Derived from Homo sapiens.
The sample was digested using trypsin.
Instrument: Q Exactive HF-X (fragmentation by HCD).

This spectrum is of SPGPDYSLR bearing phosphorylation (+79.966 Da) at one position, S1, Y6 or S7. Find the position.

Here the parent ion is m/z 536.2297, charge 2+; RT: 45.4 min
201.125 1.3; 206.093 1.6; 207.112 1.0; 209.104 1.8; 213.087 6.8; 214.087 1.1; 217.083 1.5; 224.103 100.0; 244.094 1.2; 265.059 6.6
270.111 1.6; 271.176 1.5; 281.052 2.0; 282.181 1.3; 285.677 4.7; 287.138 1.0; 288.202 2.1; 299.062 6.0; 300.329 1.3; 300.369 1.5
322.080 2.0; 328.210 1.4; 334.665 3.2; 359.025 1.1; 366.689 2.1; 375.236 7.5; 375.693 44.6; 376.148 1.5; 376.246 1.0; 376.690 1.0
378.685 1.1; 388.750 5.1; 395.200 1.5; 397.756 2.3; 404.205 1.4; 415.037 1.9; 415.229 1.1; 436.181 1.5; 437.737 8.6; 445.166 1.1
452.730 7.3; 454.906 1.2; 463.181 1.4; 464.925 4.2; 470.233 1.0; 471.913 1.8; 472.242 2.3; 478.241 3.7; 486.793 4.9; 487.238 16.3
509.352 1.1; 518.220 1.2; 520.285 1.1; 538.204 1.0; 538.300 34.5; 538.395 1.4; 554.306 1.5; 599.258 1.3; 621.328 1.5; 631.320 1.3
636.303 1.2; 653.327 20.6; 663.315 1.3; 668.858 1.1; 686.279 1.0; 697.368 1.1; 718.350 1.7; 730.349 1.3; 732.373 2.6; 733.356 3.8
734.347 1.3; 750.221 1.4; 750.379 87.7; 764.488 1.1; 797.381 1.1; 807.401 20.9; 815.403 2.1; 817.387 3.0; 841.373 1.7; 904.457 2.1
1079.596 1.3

S[+79.9663]PGPDYSLR, with S1 as the site. Take y(6)++ at 375.693, y(4) at 538.300 and y(6) at 750.379: this evidence fits S1 and not Y6. S1 accounts for y(6)++ at 375.693, y(4) at 538.300 and y(6) at 750.379, which S7 cannot do.

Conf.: 0.99
What each peak is: b(3)-H3PO4 at 224.103; y(6) at 750.379; y(6)++ at 375.693; y(4) at 538.300; y(7) at 807.401; y(5) at 653.327; p-H3PO4++ at 487.238; y(3) at 375.236; y(8)++ at 452.730; internal-PD at 213.087; b(2) at 265.059; y(6)-NH3 at 733.356; y(6)-H2O at 732.373; y(2) at 288.202; y(8) at 904.457; y(6)-H2O++ at 366.689; b(3) at 322.080; internal-GPD at 270.111; y(2)-NH3 at 271.176; b(5)-H3PO4 at 436.181; y(7)-H2O++ at 395.200; internal-PDY at 376.148; internal-PDYS at 463.181; y(7)++ at 404.205; internal-SL at 201.125; y(5)-NH3 at 636.303; y(4)-H2O at 520.285; b(7)-H3PO4 at 686.279